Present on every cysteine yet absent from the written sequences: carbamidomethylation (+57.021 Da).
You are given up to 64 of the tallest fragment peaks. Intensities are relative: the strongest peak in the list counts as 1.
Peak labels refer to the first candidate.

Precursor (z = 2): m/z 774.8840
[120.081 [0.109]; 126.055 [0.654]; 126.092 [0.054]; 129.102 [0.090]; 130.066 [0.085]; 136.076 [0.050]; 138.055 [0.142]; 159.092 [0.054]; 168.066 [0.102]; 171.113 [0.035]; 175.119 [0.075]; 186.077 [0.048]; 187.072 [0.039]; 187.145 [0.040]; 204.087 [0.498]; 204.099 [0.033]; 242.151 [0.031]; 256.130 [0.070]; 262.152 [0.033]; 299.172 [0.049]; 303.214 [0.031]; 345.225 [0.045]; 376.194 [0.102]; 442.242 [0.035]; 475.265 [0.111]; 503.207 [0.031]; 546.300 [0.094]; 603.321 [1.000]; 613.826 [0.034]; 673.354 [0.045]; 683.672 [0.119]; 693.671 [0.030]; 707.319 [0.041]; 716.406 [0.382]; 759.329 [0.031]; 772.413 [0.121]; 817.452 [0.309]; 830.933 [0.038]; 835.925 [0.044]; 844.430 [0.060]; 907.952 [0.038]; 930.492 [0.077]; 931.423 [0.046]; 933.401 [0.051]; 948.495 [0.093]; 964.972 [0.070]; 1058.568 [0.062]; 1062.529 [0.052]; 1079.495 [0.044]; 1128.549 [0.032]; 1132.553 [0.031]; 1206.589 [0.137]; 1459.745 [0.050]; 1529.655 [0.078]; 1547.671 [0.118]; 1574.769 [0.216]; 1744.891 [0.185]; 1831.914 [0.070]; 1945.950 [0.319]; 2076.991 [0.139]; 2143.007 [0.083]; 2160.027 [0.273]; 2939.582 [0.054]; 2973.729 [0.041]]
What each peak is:
ion	m/z
y1 +R	175.119
y2 +S	262.152
y3 +N	376.194
y4 +V	475.265
y5 +A	546.300
y6 +G	603.321
y7 +I	716.406
y8 +T	817.452
y9 +M	948.495
y10 +N	1062.529
y12 +GS	1206.589
y9-H2O	930.492
y11-NH3	1132.553
IGA internal	242.151
Call: NDLGSNMTIGAVNSR (confidence 0.90)
Chemical formula: C61H105N21O24S | Error: +11.1 ppm | Intensity explained: 34% | Protein: Avidin (AVD, P02701) | Protein positions: 36-50 | Order not fixed by the main ion series: N1-L3, G4-S5

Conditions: The material is from Homo sapiens. Sample details: strain: HEK293T; material: cell lysate pulldown; extract: neutravidin affinity pulldown. The enzyme used for digestion was trypsin. What were the spectra measured on? Orbitrap Exploris 480. Fragment m/z values are singly charged equivalents where a charge could be assigned, and as recorded otherwise.